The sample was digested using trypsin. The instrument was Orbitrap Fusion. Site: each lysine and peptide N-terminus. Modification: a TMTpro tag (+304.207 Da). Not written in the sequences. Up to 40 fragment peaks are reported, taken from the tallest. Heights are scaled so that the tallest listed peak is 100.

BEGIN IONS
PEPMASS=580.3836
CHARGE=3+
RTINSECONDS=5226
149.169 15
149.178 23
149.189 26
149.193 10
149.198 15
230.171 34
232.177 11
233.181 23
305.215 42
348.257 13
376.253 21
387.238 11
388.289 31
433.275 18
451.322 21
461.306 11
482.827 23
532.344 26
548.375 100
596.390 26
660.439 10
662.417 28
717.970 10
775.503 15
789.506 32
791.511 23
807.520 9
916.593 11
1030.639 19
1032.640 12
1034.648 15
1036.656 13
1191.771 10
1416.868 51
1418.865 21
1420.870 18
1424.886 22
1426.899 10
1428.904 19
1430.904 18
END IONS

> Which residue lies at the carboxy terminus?
Lysine (K)

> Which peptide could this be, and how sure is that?
AGVKINPK (0.99)

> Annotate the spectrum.
cleaved tag (305.22), a1 (348.26), b1 (376.25), b2 (433.28), y1 (451.32), b4²⁺ (482.83), b3 (532.34), y2 (548.38), b6²⁺ (596.39), KIN internal (660.44), y3 (662.42), y4 (775.50), b6 (1191.77)

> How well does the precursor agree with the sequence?
Taking 580.3835 as the calculated m/z, the error equals +0.2 ppm.

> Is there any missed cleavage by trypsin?
1 found, after K4.